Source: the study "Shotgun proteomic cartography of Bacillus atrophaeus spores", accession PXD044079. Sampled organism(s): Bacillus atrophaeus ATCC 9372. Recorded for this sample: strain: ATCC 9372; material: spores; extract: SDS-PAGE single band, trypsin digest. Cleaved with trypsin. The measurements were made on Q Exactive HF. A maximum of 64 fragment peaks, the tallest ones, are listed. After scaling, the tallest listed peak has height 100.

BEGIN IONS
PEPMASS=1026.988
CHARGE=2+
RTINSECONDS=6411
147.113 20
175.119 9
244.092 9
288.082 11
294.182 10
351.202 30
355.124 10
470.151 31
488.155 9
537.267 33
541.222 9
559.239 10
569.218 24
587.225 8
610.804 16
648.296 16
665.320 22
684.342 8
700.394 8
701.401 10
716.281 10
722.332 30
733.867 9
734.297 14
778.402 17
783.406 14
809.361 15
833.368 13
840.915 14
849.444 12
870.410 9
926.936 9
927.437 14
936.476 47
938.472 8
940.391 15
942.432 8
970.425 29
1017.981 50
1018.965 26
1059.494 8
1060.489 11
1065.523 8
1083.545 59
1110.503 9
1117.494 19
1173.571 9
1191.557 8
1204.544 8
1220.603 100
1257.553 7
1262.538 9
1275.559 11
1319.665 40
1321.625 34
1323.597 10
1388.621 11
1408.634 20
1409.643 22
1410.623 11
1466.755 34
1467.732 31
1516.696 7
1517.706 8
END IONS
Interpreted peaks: 147.113 -> y1; 244.092 -> internal-AGD; 288.082 -> internal-GDD; 294.182 -> y2; 351.202 -> y3; 355.124 -> b4-H2O; 470.151 -> b5-H2O; 488.155 -> b5; 537.267 -> y5; 569.218 -> b6-H2O; 587.225 -> b6; 610.804 -> y11^2; 648.296 -> y6-NH3; 665.320 -> y6; 716.281 -> b7-H2O; 733.867 -> y13^2; 734.297 -> b7; 778.402 -> y7; 783.406 -> y14^2; 833.368 -> b8; 840.915 -> y15^2; 849.444 -> y8; 926.936 -> y17^2; 927.437 -> y17^2 iso1; 936.476 -> y9; 942.432 -> a9; 970.425 -> b9; 1017.981 -> precursor-H2O^2; 1065.523 -> y10-H2O; 1083.545 -> y10; 1117.494 -> b10; 1204.544 -> b11; 1220.603 -> y11; 1257.553 -> b12-H2O; 1275.559 -> b12; 1319.665 -> y12; 1388.621 -> b13; 1466.755 -> y13; 1516.696 -> b14; 1517.706 -> b14 iso1
Candidate: EAGDDVFVHFSAIQGEGFK
Est. probability: 99%
Backbone bonds with an ion: 15 of 18
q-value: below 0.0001
From protein: Cold shock protein (BATR1942_09545, A0ABN3ZBJ8)
Precursor neutral mass: 2051.961 Da
Order not fixed by the main ion series: E1-A2, G3-D4, G15-E16